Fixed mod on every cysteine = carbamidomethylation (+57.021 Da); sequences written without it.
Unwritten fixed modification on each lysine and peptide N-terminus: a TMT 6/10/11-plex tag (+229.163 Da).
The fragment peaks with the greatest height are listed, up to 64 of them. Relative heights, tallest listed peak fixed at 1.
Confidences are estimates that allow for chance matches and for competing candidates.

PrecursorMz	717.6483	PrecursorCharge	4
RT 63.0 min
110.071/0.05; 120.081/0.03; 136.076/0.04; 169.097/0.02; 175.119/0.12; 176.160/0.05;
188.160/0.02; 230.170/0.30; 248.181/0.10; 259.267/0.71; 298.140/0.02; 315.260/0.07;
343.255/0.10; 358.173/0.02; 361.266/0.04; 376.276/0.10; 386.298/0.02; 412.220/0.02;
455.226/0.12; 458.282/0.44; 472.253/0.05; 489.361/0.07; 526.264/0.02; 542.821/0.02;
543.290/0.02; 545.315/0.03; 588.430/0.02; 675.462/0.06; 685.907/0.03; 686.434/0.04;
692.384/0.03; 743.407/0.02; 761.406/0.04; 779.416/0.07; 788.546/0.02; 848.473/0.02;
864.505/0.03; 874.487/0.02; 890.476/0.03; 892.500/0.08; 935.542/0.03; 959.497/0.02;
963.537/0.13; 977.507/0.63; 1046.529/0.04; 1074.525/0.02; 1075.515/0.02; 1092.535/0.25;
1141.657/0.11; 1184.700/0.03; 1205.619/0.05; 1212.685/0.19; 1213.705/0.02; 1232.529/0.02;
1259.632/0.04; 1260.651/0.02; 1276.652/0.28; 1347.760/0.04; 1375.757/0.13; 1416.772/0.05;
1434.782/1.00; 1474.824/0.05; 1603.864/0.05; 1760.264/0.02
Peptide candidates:
  RIEAVTGQGAYVEM[Oxidation]NSQISVLK (prob. 90%)
PTMs: oxidation on M14
Theoretical neutral mass: 2866.5628 Da
Mass error: +0.4 ppm
Share of listed intensity explained: 19%
Bond coverage: 11 of 21
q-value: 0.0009
Order not fixed by the main ion series: R1-Q8, M14-Q17
Peaks accounted for:
376.28	y1+
489.36	y2+
588.43	y3+
675.46	y4+
788.55	y5+
542.82	b8++
1141.66	b9+
1212.69	b10+
1375.76	b11+
1474.82	b12+
1603.86	b13+
1184.70	a10+
1347.76	a11+
136.08	immonium Y
230.17	whole tag

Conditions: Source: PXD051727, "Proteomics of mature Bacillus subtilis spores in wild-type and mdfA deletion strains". The sample is from Bacillus subtilis PY79. Sample conditions: strain: PY79; material: mature spores; extract: high pH reversed-phase peptide fraction; fraction: 5. Digestion enzyme: trypsin. Instrument: Orbitrap Fusion.